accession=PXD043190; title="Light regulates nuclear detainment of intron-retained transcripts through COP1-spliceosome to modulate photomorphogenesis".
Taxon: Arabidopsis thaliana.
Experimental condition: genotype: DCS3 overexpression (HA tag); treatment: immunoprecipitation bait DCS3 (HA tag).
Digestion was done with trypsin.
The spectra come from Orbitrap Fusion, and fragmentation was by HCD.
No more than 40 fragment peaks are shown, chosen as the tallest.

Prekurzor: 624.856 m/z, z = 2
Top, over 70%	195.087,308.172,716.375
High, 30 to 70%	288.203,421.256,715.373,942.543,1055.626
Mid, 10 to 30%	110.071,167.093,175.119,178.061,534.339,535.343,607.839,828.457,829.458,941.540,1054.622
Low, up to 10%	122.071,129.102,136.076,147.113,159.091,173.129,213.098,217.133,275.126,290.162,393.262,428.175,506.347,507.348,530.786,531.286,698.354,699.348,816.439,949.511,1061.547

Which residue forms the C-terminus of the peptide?
Residue: arginine (R).

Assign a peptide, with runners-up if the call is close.
  GHILIPQSDLR (prob. 0.99)

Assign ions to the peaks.
175.119 y1
288.203 y2
715.373 y6
828.457 y7
941.540 y8
1054.622 y9
195.087 b2
308.172 b3
421.256 b4
534.339 b5
290.162 b3-H2O
829.458 b8-NH3
167.093 a2
393.262 a4
506.347 a5
428.175 int(PQSD)
110.071 imm H

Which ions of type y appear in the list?
y1, y2, y6, y7, y8 and y9.